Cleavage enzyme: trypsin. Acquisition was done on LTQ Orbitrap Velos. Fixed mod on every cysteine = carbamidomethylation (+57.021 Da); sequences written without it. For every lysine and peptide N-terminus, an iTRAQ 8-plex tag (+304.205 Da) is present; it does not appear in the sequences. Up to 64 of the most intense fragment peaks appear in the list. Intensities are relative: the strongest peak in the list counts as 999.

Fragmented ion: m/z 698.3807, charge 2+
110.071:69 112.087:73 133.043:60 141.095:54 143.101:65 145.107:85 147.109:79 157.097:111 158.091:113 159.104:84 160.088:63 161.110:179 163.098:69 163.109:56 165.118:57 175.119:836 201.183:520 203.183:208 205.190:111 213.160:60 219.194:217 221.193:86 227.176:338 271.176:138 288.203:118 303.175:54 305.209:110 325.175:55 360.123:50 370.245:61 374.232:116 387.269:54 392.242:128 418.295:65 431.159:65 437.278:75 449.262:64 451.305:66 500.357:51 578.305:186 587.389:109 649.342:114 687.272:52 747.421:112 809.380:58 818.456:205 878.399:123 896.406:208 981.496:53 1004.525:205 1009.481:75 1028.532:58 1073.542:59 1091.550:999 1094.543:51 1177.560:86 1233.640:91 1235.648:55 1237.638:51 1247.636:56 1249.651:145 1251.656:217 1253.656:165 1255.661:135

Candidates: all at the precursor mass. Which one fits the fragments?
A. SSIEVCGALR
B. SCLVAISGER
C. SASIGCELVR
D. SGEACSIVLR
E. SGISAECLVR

Final answer: D, SGEACSIVLR.

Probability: 0.99
Identified fragments:
m/z 112.087: immonium R-NH3
m/z 133.043: immonium C(cam)
m/z 158.091: y1-NH3
m/z 175.119: y1
m/z 271.176: y2-NH3
m/z 288.203: y2
m/z 370.245: y3-NH3
m/z 387.269: y3
m/z 392.242: b1
m/z 449.262: b2
m/z 500.357: y4
m/z 578.305: b3
m/z 587.389: y5
m/z 649.342: b4
m/z 747.421: y6
m/z 809.380: b5
m/z 818.456: y7
m/z 878.399: b6-H2O
m/z 896.406: b6
m/z 981.496: a7
m/z 1004.525: y9
m/z 1009.481: b7